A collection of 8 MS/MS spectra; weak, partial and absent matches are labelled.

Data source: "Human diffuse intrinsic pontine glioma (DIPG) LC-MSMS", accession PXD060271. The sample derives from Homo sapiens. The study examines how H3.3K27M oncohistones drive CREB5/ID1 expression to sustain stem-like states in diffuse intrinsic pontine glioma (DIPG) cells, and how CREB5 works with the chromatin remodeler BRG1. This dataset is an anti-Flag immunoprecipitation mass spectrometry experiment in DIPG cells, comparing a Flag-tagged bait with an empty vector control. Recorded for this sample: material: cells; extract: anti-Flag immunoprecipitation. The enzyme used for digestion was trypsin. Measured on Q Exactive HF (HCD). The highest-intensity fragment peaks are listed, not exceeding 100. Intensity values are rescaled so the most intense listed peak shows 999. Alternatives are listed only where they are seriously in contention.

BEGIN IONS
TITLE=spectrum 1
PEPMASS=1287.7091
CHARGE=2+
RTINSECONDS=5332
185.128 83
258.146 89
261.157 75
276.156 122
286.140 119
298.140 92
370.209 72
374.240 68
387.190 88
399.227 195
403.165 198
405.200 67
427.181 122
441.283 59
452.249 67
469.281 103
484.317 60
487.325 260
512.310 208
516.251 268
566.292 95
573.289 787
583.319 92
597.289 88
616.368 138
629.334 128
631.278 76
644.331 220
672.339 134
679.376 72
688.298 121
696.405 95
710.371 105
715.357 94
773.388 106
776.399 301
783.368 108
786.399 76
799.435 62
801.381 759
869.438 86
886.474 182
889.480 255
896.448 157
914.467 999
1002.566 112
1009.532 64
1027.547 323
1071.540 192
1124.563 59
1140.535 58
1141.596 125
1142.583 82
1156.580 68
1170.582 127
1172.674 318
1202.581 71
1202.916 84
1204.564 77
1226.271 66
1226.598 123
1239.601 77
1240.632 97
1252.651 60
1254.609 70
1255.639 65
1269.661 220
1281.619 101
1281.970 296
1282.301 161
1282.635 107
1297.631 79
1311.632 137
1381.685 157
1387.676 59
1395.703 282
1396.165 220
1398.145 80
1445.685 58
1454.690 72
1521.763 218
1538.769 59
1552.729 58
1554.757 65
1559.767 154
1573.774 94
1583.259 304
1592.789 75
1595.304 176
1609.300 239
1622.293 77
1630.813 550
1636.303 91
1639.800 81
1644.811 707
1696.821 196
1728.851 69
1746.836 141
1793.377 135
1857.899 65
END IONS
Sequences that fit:
  MSIGPNFQLGLKDGIILC(cam)ELINK via the M+1 peak: 0.85
Modified residues: carbamidomethylation on C18
Species: Homo sapiens
Order taken from the database: M1-D13, G14-I15, N22-K23
Peak annotations: y2 261.157 | y3 374.240 | y4 487.325 | y5 616.368 | y6 776.399 | y7 889.480 | y8 1002.566 | y10 1172.674 | b12-NH3 1269.661

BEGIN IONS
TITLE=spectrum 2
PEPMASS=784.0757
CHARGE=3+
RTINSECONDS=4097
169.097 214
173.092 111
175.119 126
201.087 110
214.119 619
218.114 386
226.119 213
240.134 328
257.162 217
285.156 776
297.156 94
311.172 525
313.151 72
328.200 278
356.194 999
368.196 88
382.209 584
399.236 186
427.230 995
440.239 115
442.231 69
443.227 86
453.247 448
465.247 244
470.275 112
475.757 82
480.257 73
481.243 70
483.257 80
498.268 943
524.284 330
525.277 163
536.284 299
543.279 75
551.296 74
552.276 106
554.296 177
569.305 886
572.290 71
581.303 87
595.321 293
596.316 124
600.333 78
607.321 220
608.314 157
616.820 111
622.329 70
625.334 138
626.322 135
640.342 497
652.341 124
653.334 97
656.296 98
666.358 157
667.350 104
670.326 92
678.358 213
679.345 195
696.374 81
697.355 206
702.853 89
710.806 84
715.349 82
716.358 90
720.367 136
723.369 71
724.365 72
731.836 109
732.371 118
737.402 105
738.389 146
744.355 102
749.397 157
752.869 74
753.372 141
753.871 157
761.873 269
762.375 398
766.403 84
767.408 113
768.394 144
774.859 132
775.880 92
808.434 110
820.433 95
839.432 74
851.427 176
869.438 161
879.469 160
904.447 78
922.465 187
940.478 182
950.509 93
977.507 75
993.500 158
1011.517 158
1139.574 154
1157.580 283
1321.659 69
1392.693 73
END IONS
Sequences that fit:
  AAAAAAAAAPAAAATAPTTAATTAAT(-h2o)AAQ: 0.35
  AAAAAAAAAPAAAATAPTTAATT(-h2o)AATAAQ: 0.15
  AAAAAAAAAPAAAATAPTTAAT(-h2o)TAATAAQ: 0.15
  AAAAAAAAAPAAAATAPTT(-h2o)AATTAATAAQ: 0.10
Positional isomers that this scan does not fully resolve.
Peak annotations under the best match: y2-NH3 201.087 | b3 214.119 | y2 218.114 | internal-AAT(-h2o) 226.119 | internal-AAP 240.134 | a4 257.162 | b4 285.156 | internal-AAT(-h2o)A 297.156 | internal-AAAP 311.172 | a5 328.200 | b5 356.194 | internal-PAAAA 382.209 | a6 399.236 | b6 427.230 | internal-PTTAA 442.231 | y5 443.227 | a7 470.275 | b7-H2O 480.257 | internal-PAAAAT 483.257 | b7 498.268 | internal-PTTAAT 543.279 | b8-H2O 551.296 | b8 569.305 | b9-H2O 622.329 | b9 640.342 | y8 716.358 | b10 737.402 | b11 808.434 | b12 879.469 | b13 950.509 | y13-H2O 1139.574 | y13 1157.580

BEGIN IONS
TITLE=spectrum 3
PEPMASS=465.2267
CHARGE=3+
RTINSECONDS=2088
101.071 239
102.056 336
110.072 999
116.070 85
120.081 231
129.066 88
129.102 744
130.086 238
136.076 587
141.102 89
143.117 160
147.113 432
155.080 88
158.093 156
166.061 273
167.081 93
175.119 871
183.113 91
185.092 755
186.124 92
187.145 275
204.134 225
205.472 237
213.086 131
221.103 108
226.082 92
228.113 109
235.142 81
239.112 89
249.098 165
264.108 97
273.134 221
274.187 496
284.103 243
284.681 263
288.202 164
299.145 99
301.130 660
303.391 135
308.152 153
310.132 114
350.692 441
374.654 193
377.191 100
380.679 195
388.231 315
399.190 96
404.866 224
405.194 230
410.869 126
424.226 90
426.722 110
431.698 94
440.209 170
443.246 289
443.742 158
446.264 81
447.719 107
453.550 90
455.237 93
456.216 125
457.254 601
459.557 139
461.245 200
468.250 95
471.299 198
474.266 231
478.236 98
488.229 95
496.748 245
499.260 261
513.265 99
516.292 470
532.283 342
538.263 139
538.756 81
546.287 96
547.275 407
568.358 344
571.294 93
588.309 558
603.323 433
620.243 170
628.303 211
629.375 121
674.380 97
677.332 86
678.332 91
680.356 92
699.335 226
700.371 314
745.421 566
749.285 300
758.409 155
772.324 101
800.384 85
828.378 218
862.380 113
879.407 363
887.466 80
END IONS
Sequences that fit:
  YHTIN(-nh3)GHNAEVR: 0.70
Peak annotations: imm(E) 102.056 | imm(H) 110.072 | imm(Y) 136.076 | y1-NH3 158.093 | y1 175.119 | a2 273.134 | y2 274.187 | b2 301.130 | y11(3+) 410.869 | y8-NH3(2+) 431.698 | y8(2+) 440.209 | y4 474.266 | y9(2+) 496.748 | y10-H2O(2+) 538.263 | y10-NH3(2+) 538.756 | y10(2+) 547.275 | y5 588.309 | y8-NH3 862.380 | y8 879.407

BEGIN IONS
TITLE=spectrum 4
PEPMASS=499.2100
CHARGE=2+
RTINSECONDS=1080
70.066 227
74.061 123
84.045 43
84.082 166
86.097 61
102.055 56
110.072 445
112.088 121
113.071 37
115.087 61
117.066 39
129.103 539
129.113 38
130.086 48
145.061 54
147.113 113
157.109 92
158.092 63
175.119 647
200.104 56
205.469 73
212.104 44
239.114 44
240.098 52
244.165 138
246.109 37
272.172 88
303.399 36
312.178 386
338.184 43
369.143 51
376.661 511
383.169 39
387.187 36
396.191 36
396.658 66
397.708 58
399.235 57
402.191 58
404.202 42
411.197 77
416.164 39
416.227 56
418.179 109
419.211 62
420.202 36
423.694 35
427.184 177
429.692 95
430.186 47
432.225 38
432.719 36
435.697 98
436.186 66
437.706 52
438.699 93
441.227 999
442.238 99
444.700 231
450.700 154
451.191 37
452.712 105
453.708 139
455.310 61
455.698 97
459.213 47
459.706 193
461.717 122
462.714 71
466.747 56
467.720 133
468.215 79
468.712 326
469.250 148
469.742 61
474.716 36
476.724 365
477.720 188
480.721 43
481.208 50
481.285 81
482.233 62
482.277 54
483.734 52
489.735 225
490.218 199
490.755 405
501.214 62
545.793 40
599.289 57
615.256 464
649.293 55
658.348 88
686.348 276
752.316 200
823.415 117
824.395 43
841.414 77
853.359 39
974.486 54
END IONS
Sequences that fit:
  SGTHNM(diox)YR: 0.90
Modified residues: dioxidation on M6
Species: Homo sapiens
Order taken from the database: none
Peak annotations: imm(T) 74.061 | imm(H) 110.072 | imm(R-NH3) 112.088 | a2 117.066 | imm(R) 129.113 | b2 145.061 | y1-H2O 157.109 | y1-NH3 158.092 | y1 175.119 | b3 246.109 | y2 338.184 | y5(2+) 376.661 | b4 383.169 | y6-H2O(2+) 418.179 | y6(2+) 427.184 | y7(2+) 455.698 | y3 501.214 | y4 615.256 | y5 752.316 | y6 853.359

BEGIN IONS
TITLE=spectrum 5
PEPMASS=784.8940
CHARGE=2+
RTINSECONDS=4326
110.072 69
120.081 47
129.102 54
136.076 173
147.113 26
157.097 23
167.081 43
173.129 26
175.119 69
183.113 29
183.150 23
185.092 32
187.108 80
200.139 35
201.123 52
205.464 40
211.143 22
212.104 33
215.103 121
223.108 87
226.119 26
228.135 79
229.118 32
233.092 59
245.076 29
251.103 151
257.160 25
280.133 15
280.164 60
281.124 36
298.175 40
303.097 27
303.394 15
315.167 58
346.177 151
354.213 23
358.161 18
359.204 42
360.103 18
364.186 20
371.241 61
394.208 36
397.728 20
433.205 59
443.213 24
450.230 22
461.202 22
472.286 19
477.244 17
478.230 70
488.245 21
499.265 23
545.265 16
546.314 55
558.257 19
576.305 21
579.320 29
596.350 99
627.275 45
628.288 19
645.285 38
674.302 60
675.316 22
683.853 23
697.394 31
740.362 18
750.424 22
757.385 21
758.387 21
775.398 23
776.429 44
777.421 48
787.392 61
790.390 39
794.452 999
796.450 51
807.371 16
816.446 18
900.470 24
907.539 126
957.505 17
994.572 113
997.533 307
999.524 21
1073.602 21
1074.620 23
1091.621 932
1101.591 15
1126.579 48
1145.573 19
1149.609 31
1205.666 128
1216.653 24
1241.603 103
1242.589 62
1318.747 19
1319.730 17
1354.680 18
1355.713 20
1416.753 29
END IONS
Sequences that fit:
  DVIDEPIIE(cam)EPSR: 0.45
  DVIDEPIIEE(cam)PSR: 0.30
Positional isomers that this scan does not fully resolve.
Peak annotations under the best match: y1 175.119 | a2 187.108 | b2 215.103 | y3 359.204 | b4 443.213 | y4 488.245 | y8(2+) 499.265 | y5 674.302 | y6 787.392 | y7 900.470 | y8 997.533 | y9 1126.579 | y10 1241.603 | y11 1354.680

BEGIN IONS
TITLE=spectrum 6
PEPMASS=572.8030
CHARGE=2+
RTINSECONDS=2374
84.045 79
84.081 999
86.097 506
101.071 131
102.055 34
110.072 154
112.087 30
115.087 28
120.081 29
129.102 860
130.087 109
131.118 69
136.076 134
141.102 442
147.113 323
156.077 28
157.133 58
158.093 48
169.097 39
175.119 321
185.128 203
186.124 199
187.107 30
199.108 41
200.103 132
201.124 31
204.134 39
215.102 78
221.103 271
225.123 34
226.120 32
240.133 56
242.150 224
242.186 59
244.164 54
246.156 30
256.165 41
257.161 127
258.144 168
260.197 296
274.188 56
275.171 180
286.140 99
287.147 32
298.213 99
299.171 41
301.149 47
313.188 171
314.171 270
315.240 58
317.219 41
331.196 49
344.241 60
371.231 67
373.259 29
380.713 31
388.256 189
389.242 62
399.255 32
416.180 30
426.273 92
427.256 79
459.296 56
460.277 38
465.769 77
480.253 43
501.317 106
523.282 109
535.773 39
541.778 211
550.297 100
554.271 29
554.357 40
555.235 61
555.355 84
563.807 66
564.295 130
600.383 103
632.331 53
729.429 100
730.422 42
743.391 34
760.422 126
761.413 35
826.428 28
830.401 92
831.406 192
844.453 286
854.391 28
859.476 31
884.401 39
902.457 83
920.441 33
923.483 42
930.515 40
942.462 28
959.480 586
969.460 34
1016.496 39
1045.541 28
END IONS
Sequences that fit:
  K(cam)DDEVQVVR: 0.25
  (cam)-KDDEVQVVR: 0.15
Positional isomers that this scan does not fully resolve.
Peak annotations under the best match: imm(E-H2O) 84.045 | imm(Q) 101.071 | imm(E) 102.055 | imm(R-NH3) 112.087 | y1-NH3 158.093 | y1 175.119 | y2-NH3 257.161 | y2 274.188 | b2 301.149 | y3 373.259 | b3 416.180 | y4 501.317 | p-NH3(2+) 564.295 | y5 600.383 | y6 729.429 | y7 844.453 | b7-NH3 854.391 | y8-NH3 942.462 | y8 959.480

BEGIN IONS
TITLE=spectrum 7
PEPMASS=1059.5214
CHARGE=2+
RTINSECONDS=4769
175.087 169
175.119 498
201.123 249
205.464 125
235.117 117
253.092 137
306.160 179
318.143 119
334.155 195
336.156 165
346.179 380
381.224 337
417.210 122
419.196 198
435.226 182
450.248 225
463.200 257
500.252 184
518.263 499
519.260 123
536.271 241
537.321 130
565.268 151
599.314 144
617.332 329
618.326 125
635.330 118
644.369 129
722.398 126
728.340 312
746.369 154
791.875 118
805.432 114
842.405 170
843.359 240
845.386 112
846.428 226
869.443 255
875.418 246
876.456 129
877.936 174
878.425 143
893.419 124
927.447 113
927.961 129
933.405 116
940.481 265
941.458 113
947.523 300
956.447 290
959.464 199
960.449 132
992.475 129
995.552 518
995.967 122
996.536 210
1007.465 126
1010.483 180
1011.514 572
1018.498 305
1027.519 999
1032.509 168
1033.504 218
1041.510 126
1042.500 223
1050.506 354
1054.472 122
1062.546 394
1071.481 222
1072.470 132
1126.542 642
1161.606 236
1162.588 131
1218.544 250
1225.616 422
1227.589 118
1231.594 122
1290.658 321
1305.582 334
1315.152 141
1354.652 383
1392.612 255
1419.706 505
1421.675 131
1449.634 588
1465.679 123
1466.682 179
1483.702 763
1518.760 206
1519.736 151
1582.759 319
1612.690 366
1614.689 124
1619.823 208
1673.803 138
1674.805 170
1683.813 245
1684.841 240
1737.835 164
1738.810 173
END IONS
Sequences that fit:
  VTYATVEEVDAAM(ox)NARPHK: 0.99
Modified residues: oxidation on M13
Order taken from the database: V1-T2, N14-A15, P17-K19
Peak annotations: b2 201.123 | internal-TYA-H2O 318.143 | internal-TYA 336.156 | b3-H2O 346.179 | y3 381.224 | b4-H2O 417.210 | b4 435.226 | b5-H2O 518.263 | b5 536.271 | y4 537.321 | b6-H2O 617.332 | b6 635.330 | y6 722.398 | b7-H2O 746.369 | y14(2+) 791.875 | y15(2+) 842.405 | y7 869.443 | b8-H2O 875.418 | y16(2+) 877.936 | b8 893.419 | y8 940.481 | y9-CH4SO 947.523 | y17(2+) 959.464 | b9 992.475 | y9 1011.514 | p-CH4SO(2+) 1027.519 | p-H2O(2+) 1050.506 | y10-CH4SO 1062.546 | y10 1126.542 | y11-CH4SO 1161.606 | y11 1225.616 | b12-H2O 1231.594 | y12-CH4SO 1290.658 | y12 1354.652 | y13-H2O 1465.679 | y13-NH3 1466.682 | y13 1483.702 | y14-CH4SO 1518.760 | y14 1582.759 | y15-CH4SO 1619.823 | b16-CH4SO 1673.803 | b16-CH4SO iso1 1674.805 | y15 1683.813 | b16 1737.835

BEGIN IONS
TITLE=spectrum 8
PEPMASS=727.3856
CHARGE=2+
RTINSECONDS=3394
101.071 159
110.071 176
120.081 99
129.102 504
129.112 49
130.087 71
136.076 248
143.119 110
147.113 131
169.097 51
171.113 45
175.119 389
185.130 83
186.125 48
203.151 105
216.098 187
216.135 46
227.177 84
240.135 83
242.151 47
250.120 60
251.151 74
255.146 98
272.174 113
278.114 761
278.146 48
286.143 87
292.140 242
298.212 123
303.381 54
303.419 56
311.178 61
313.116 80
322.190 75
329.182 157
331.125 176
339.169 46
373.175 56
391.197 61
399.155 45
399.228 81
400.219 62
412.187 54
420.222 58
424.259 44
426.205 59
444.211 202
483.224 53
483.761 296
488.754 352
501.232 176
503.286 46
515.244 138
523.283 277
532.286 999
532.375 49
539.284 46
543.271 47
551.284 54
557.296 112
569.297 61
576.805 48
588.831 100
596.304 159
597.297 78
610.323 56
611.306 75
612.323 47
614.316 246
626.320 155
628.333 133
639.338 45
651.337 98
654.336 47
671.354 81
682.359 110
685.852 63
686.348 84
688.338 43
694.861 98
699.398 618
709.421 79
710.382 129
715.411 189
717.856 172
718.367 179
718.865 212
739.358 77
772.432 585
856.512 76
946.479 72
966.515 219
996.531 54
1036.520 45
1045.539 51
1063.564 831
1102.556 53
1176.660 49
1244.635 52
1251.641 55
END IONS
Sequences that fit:
  YNIPH(cam)GPVVGSTR: 0.90
Modified residues: carbamidomethylation on H5
Species: Homo sapiens
Order taken from the database: Y1-N2, P7-V9, G10-T12
Peak annotations: imm(H) 110.071 | imm(R) 129.112 | imm(Y) 136.076 | y1 175.119 | a2 250.120 | b2 278.114 | internal-PH(cam) 292.140 | b3 391.197 | y4 420.222 | y9(2+) 483.761 | y10-H2O(2+) 523.283 | y10(2+) 532.286 | y11(2+) 588.831 | y7 715.411 | p-NH3(2+) 718.865 | b6 739.358 | y8 772.432 | y9 966.515 | y10 1063.564 | y11 1176.660